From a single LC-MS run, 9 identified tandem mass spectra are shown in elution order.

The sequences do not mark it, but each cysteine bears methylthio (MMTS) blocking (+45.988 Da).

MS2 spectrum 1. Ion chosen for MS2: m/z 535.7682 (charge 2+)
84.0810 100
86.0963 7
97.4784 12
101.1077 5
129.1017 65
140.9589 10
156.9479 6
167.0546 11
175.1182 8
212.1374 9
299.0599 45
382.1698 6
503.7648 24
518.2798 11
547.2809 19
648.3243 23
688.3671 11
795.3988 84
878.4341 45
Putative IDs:
#1 KM(ox)FTSTSPR | 0.99
Fragment ions:
  84.0810 imm. K-NH3
  101.1077 a1
  175.1182 y1
  212.1374 b2-CH4SO
  547.2809 y5
  648.3243 y6
  795.3988 y7
  878.4341 y8-CH4SO

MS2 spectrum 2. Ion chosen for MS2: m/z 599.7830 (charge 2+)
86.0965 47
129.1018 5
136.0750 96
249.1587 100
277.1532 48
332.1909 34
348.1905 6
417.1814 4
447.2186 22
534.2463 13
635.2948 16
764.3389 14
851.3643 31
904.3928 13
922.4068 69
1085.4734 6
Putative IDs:
#1 LFSSSCGPINK | 0.90
Fragment ions:
  86.0965 imm. L/I
  129.1018 y1-H2O
  348.1905 b3
  417.1814 y8-H2O++
  534.2463 y10-H2O++
  764.3389 y7
  851.3643 y8
  1085.4734 y10

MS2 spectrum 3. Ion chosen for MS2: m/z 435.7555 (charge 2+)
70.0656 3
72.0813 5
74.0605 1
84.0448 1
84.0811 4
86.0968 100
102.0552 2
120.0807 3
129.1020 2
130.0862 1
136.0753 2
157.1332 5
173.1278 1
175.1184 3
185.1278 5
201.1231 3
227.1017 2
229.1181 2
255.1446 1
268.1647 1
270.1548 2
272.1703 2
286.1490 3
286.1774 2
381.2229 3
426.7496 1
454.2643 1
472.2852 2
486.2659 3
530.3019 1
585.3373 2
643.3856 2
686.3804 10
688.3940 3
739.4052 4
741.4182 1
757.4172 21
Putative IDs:
#1 IATLTSHK | 0.90
Fragment ions:
  74.0605 imm. T
  84.0811 imm. K-NH3
  86.0968 imm. L/I
  129.1020 y1-H2O
  130.0862 y1-NH3
  157.1332 a2
  185.1278 b2
  268.1647 b3-H2O
  286.1774 b3
  426.7496 parent-H2O++
  585.3373 y5
  686.3804 y6
  739.4052 y7-H2O
  757.4172 y7

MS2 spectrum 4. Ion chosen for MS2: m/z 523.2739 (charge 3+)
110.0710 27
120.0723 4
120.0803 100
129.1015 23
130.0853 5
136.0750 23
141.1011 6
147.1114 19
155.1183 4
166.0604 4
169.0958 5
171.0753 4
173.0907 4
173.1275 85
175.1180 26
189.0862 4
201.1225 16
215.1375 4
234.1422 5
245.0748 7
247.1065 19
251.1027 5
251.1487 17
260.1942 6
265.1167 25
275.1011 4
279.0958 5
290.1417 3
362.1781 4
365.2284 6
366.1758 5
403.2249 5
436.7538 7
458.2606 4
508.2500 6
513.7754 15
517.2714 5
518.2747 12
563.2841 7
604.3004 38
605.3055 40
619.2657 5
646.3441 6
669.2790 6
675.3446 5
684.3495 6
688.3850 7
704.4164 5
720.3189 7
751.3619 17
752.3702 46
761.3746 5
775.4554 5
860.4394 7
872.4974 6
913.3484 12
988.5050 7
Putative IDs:
#1 SLEIHQVDANLNSK | 0.99
Fragment ions:
  110.0710 imm. H
  129.1015 y1-H2O
  130.0853 y1-NH3
  147.1114 y1
  173.1275 a2
  201.1225 b2
  234.1422 y2
  508.2500 int(EIHQ)
  517.2714 parent-H2O+++
  563.2841 y10++
  646.3441 y6
  675.3446 y12-H2O++
  684.3495 y12++
  761.3746 y7
  860.4394 y8
  988.5050 y9

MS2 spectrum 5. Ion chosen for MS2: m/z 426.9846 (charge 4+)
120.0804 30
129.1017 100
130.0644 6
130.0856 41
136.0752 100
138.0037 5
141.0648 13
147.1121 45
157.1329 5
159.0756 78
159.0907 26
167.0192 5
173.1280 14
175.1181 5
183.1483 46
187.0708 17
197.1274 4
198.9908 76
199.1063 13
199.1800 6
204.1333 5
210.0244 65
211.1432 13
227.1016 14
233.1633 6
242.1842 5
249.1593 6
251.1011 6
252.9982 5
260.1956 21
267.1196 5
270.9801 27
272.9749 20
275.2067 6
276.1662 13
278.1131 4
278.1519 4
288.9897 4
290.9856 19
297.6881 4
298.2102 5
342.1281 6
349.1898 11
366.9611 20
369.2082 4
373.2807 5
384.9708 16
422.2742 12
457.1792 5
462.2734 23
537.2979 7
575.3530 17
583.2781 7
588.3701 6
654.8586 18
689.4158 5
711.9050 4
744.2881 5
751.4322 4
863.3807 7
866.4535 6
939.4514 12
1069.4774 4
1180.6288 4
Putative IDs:
#1 DAPIKADKDYSQILK | 0.99
Fragment ions:
  129.1017 y1-H2O
  130.0856 y1-NH3
  136.0752 imm. Y
  147.1121 y1
  159.0756 a2
  187.0708 b2
  242.1842 y2-H2O
  260.1956 y2
  373.2807 y3
  588.3701 y5
  654.8586 y11++
  751.4322 y6
  866.4535 y7

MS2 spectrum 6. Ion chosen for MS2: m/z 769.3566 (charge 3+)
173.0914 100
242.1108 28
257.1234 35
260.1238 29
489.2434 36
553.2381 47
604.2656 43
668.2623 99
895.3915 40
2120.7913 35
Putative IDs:
#1 TASIETLHESNLDNLDM(ox)GSSR | 0.90
Fragment ions:
  173.0914 b2
  242.1108 b3-H2O
  260.1238 b3
  489.2434 y5-CH4SO
  553.2381 y5
  604.2656 y6-CH4SO
  668.2623 y6
  895.3915 y8

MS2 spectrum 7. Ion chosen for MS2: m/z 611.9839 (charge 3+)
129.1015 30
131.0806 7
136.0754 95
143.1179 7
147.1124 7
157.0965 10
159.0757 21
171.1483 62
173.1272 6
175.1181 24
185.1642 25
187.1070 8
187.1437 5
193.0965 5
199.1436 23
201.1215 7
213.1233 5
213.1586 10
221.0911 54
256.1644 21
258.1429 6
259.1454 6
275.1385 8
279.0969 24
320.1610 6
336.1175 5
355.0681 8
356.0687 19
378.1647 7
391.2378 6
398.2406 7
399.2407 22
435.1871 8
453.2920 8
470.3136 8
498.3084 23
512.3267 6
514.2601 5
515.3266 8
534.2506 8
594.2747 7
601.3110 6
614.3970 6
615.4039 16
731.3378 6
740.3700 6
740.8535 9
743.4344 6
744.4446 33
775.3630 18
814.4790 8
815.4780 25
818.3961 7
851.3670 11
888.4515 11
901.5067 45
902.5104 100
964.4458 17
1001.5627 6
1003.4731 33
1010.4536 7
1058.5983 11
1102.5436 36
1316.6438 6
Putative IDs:
#1 VVGVYDVVDLNDENKR | 0.99
Fragment ions:
  136.0754 imm. Y
  171.1483 a2
  175.1181 y1
  199.1436 b2
  256.1644 b3
  320.1610 int(GVY)
  378.1647 int(VYD)
  435.1871 int(GVYD)
  601.3110 y10++
  731.3378 y12-H2O++
  775.3630 y6
  818.3961 y14++
  888.4515 y7
  1003.4731 y8
  1102.5436 y9
  1316.6438 y11

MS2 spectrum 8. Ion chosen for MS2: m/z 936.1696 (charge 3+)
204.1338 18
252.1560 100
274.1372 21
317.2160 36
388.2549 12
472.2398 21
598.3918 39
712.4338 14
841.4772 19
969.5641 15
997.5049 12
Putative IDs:
#1 LDKDLFQHIDIQELEKENPLALGK | 0.90
Fragment ions:
  204.1338 y2
  317.2160 y3
  388.2549 y4
  472.2398 b4
  598.3918 y6
  712.4338 y7
  841.4772 y8
  969.5641 y9
  997.5049 b8

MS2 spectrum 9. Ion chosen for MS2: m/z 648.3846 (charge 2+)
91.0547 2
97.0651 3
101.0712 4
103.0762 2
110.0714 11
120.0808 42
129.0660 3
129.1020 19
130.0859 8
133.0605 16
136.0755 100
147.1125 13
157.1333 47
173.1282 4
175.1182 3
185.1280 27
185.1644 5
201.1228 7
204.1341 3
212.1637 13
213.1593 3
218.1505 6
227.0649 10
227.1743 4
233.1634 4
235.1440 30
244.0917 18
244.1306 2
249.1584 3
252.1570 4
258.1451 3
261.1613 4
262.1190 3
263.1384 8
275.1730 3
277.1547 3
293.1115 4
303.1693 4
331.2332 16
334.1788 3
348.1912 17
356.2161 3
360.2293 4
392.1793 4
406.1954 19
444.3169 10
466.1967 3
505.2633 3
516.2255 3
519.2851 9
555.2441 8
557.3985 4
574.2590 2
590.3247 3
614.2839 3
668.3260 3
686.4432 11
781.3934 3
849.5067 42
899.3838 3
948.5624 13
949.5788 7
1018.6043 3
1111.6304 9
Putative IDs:
#1 ALYVYEIILAK | 0.99
Fragment ions:
  129.1020 y1-H2O
  130.0859 y1-NH3
  136.0755 imm. Y
  147.1125 y1
  157.1333 a2
  185.1280 b2
  201.1228 y2-NH3
  218.1505 y2
  227.1743 int(II)
  235.1440 int(YV-CO)
  249.1584 int(LY-CO)
  263.1384 int(YV)
  277.1547 int(LY)
  293.1115 int(YE)
  331.2332 y3
  348.1912 b3
  356.2161 int(EII)
  392.1793 int(VYE)
  406.1954 int(YEI)
  444.3169 y4
  505.2633 int(VYEI)
  555.2441 int(YVYE)
  557.3985 y5
  686.4432 y6
  849.5067 y7
  1111.6304 y9

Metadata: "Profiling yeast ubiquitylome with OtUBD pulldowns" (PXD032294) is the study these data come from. Sample species: Saccharomyces cerevisiae. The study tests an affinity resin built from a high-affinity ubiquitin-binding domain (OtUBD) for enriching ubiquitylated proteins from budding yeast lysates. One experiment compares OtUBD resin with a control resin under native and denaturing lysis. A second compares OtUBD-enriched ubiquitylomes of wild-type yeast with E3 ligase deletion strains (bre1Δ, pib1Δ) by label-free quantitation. Sample details: material: whole cell lysate, affinity pulldown eluate; medium: YPD; time: mid-exponential phase. Enzymatic digestion was performed using trypsin. MS used: Q Exactive.